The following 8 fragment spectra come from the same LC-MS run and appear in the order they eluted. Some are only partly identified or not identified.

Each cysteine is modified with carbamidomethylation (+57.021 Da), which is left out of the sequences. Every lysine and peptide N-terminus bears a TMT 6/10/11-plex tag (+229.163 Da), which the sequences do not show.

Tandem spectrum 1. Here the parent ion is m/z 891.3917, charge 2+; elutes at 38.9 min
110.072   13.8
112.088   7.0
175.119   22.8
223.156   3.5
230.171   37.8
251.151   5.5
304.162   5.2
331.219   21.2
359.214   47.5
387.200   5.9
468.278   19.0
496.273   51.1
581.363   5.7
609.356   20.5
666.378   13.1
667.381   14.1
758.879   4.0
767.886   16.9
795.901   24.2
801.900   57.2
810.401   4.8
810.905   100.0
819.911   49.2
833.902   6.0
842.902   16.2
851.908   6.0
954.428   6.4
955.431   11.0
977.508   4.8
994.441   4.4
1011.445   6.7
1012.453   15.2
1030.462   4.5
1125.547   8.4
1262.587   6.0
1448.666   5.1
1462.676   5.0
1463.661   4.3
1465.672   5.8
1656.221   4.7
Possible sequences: {"EHLGPGSS[+79.9663]QEM[+15.9949]ER": "55%", "EHLGPGS[+79.9663]SQEM[+15.9949]ER": "45%"}
Localization is not certain.
Peak annotations, assuming the first:
- imm(H), 110.072
- imm(R-NH3), 112.088
- y1, 175.119
- tag ion, 230.171
- y2, 304.162
- a1, 331.219
- b1, 359.214
- y3-CH4SO, 387.200
- a2, 468.278
- b2, 496.273
- a3, 581.363
- b3, 609.356
- b4, 666.378

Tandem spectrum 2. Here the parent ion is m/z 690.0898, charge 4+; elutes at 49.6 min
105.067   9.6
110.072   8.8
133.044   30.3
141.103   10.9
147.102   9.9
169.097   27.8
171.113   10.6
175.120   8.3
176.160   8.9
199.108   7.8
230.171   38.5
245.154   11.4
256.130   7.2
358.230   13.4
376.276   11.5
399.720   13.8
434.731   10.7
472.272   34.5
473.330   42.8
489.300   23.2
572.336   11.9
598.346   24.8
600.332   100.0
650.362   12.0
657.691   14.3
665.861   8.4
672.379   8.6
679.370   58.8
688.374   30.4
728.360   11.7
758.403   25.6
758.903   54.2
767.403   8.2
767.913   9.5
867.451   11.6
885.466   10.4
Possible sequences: {"QNQPTSCVSAPASSETSRS[+79.9663]PK": "55%", "QNQPTSCVSAPASS[+79.9663]ETSRSPK": "10%", "QNQPTSCVSAPAS[+79.9663]SETSRSPK": "10%", "QNQPTSCVSAPASSETS[+79.9663]RSPK": "10%"}
Localization is not certain.
Peak annotations, assuming the first:
- imm(C(cam)), 133.044
- AP-CO internal, 141.103
- AP internal, 169.097
- PT-CO internal, 171.113
- PT internal, 199.108
- tag ion, 230.171
- SAP internal, 256.130
- b1, 358.230
- y1, 376.276
- b2, 472.272
- y2, 473.330
- a3, 572.336
- b3, 600.332
- b4-H2O, 679.370
- y11 2+, 728.360
- y13-H3PO4 2+, 758.403
- b6-H2O, 867.451
- b6, 885.466

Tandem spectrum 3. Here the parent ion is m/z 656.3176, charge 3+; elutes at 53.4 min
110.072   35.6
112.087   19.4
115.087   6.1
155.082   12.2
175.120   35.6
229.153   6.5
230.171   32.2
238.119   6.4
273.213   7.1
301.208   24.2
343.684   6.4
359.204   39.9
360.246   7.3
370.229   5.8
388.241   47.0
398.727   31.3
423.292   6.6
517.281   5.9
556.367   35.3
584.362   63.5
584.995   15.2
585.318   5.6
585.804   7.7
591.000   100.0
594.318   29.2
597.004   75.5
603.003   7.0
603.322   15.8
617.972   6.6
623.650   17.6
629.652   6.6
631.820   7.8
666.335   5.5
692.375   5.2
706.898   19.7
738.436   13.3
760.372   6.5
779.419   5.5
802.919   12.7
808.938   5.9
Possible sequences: {"ASPVPGPGT[+79.9663]PTRT[+79.9663]PSR": "75%", "ASPVPGPGT[+79.9663]PT[+79.9663]RTPSR": "10%"}
Localization is not certain.
Peak annotations, assuming the first:
- imm(R-NH3), 112.087
- y1, 175.120
- tag ion, 230.171
- a1, 273.213
- b1, 301.208
- y3, 359.204
- a2, 360.246
- b2-H2O, 370.229
- b2, 388.241
- y7-H3PO4 2+, 398.727
- a4, 556.367
- b4, 584.362
- b6, 738.436

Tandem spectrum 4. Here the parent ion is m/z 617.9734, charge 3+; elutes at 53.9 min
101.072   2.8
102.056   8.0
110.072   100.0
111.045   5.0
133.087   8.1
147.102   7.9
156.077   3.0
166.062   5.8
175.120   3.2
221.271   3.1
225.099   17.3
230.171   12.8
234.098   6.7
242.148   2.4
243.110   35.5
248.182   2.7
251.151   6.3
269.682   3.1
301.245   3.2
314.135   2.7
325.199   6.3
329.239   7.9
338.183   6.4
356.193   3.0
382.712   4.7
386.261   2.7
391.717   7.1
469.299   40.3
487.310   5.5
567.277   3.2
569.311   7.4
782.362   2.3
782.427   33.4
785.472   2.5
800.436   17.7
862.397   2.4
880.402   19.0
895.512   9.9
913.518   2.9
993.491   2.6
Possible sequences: {"M[+15.9949]NALDS[+79.9663]LGQTALHR": "60%"}
Peak annotations:
- imm(Q), 101.072
- imm(H), 110.072
- y1, 175.120
- tag ion, 230.171
- y7-H2O 2+, 382.712
- y7 2+, 391.717
- y7, 782.427
- y8, 895.512

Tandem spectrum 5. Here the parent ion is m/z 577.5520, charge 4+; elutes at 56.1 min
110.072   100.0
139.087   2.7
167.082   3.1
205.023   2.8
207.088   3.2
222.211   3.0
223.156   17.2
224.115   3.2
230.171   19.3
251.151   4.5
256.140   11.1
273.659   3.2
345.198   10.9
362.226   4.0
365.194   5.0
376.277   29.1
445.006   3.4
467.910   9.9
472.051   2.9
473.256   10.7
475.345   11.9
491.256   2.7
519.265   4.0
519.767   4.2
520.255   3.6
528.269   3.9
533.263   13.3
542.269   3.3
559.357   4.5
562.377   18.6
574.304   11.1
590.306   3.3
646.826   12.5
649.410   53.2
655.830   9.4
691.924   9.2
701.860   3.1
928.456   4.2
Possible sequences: {"DQTTS[+79.9663]TTHINHISSVK": "30%", "DQTTSTT[+79.9663]HINHISSVK": "25%", "DQTT[+79.9663]STTHINHISSVK": "20%", "DQTTST[+79.9663]THINHISSVK": "20%"}
Localization is not certain.
Peak annotations, assuming the first:
- imm(H), 110.072
- HI-CO internal, 223.156
- tag ion, 230.171
- HI internal, 251.151
- b1, 345.198
- HIN internal, 365.194
- y1, 376.277
- b2, 473.256
- y2, 475.345
- b8-H3PO4 2+, 542.269
- y3, 562.377
- b3, 574.304
- y4, 649.410
- b10-H3PO4 2+, 655.830

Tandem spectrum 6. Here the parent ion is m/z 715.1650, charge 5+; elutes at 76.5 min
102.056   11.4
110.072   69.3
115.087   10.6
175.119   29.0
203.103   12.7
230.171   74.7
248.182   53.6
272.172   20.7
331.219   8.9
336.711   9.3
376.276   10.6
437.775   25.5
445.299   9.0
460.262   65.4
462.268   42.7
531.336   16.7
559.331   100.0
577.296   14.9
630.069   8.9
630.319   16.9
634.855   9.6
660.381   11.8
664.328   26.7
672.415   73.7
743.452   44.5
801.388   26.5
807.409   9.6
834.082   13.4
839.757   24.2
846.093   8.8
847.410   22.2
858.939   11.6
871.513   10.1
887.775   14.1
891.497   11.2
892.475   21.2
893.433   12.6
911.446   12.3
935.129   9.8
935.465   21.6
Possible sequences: {"TEVLAAGS[+79.9663]PGENKSPPRPCGLNHSDSLSR": "60%", "TEVLAAGSPGENKS[+79.9663]PPRPCGLNHSDSLSR": "30%"}
Localization is not certain.
Peak annotations, assuming the first:
- imm(E), 102.056
- imm(H), 110.072
- y1, 175.119
- tag ion, 230.171
- b1, 331.219
- KS internal, 445.299
- b2, 460.262
- y4, 462.268
- a3, 531.336
- b3, 559.331
- y5, 577.296
- y6, 664.328
- b4, 672.415
- b5, 743.452
- y7, 801.388
- b7, 871.513
- b14-H3PO4 2+, 891.497

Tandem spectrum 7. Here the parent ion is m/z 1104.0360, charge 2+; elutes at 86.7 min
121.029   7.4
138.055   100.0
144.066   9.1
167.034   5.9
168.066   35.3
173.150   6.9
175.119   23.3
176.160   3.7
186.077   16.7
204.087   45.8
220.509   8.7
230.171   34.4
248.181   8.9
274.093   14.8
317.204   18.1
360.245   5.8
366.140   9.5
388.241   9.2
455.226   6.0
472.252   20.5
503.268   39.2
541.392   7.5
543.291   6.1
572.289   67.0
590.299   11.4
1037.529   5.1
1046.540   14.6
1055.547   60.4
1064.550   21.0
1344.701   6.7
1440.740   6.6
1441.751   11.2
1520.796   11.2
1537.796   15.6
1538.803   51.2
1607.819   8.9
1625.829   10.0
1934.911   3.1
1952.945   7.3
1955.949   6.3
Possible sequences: {"SADS[+79.9663]PPGSSGQALSLAPAER": "90%"}
Peak annotations:
- y1, 175.119
- tag ion, 230.171
- b1, 317.204
- a2, 360.245
- b2, 388.241
- y4-NH3, 455.226
- y4, 472.252
- b3, 503.268
- y5, 543.291
- b4-H3PO4, 572.289
- y15, 1440.740
- y15 M+1, 1441.751
- y16, 1537.796

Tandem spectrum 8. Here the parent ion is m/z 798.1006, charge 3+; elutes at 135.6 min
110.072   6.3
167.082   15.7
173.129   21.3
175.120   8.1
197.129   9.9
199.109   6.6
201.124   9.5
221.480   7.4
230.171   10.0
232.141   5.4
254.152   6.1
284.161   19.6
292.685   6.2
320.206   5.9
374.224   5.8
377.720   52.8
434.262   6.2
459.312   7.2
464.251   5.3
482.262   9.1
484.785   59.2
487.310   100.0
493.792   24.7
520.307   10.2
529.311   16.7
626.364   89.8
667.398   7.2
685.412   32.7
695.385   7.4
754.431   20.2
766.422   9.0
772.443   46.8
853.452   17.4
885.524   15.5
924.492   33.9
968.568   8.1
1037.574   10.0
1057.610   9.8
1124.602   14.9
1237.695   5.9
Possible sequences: {"GSIPTSLTALSLASAS[+79.9663]PPLSGR": "98%"}
Peak annotations:
- SI-CO internal, 173.129
- y1, 175.120
- PT internal, 199.109
- SI internal, 201.124
- tag ion, 230.171
- y2, 232.141
- b2, 374.224
- a3, 459.312
- b3, 487.310
- y5, 529.311
- y6, 626.364
- b5-H2O, 667.398
- b5, 685.412
- y7-H3PO4, 695.385
- b6-H2O, 754.431
- y8-H3PO4, 766.422
- b6, 772.443
- y9-H3PO4, 853.452
- b7, 885.524
- y10-H3PO4, 924.492
- b8-H2O, 968.568
- y11-H3PO4, 1037.574
- b9, 1057.610
- y12-H3PO4, 1124.602
- y13-H3PO4, 1237.695

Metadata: The specimen is from Mus musculus. Sample conditions: method: TMT labelled, phosphopeptide enrichment, LC-MS/MS. The digestion used trypsin. The fragmentation method was HCD.